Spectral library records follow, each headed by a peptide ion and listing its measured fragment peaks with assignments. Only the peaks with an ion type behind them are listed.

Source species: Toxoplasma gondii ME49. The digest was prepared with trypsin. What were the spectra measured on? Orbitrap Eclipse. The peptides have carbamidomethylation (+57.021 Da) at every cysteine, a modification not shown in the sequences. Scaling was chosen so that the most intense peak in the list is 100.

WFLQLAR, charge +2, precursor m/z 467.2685
86.096 = 53 "immonium L/I"
120.081 = 33 "immonium F"
159.092 = 52 "immonium W"
175.119 = 26 "y1"
242.150 = 7 "internal LQ"
246.156 = 6 "y2"
306.160 = 31 "a2"
334.157 = 6 "b2"
342.215 = 5 "y3-NH3"
359.241 = 12 "y3"
458.756 = 8 "prec-NH3++"
470.272 = 8 "y4-NH3"
487.299 = 35 "y4"
600.383 = 100 "y5"
747.451 = 96 "y6"
Estimated probability: 99%